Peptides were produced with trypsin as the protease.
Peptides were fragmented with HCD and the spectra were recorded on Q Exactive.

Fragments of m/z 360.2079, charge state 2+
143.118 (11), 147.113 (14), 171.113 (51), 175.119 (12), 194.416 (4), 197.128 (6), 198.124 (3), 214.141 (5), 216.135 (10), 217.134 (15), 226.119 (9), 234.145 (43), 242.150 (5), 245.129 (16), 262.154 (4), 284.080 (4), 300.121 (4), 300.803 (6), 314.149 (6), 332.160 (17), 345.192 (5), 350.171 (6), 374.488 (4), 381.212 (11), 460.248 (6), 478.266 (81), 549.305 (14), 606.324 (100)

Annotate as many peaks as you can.
y6	606.324
y4	478.266
b2	171.113
y2	234.145
int PFS	332.160
int PF	245.129
int PF-CO	217.134
y1	147.113
y5	549.305
a2	143.118
y3	381.212
y2-H2O	216.135
int GAP	226.119
int PFS-H2O	314.149
b3	242.150

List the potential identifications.
IGAPFSK
ID confidence: 99%

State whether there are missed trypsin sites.
The peptide contains none.

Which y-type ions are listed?
y1, y2, y3, y4, y5 and y6.

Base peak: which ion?
The peak at m/z 606.324 is y6: the last 6 residues (GAPFSK), charge 1+.